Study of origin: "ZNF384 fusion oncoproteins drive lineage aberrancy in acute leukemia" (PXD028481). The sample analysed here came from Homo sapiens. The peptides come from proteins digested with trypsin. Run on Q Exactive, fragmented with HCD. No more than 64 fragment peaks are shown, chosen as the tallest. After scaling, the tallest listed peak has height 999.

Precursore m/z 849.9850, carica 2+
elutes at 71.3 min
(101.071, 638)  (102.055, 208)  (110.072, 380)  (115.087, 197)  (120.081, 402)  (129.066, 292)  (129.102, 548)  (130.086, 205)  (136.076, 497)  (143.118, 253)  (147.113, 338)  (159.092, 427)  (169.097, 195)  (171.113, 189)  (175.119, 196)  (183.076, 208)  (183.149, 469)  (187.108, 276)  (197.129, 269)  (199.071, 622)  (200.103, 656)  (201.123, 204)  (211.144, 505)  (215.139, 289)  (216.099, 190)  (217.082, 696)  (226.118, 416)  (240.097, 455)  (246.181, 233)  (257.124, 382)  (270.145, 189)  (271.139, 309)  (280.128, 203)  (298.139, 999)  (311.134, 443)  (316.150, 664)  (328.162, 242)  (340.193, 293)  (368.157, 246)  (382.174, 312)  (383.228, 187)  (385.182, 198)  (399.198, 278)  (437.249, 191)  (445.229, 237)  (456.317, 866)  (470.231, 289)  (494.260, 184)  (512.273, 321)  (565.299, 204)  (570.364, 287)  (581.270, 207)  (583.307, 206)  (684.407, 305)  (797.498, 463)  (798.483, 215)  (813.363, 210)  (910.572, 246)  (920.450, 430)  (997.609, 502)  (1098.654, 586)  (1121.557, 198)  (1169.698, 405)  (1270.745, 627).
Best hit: ESVLTATSILNNPIVK [99%]
Chemical formula: C75H131N19O25
Precursor error: -0.5 ppm
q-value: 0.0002
Protein's organism: Homo sapiens
Precursor neutral mass: 1697.955 Da
Residues whose order the peaks leave open: E1-S2, P13-I14
Identified fragments: 147.11: y1 +K, 246.18: y2 +V, 456.32: y4 +PI, 570.36: y5 +N, 684.41: y6 +N, 797.50: y7 +L, 910.57: y8 +I, 997.61: y9 +S, 1098.65: y10 +T, 1169.70: y11 +A, 1270.75: y12 +T, 217.08: b2 +ES, 316.15: b3 +V, 129.10: y1-H2O, 130.09: y1-NH3, 199.07: b2-H2O, 298.14: b3-H2O, 512.27: b5-H2O, 583.31: b6-H2O, 102.06: a1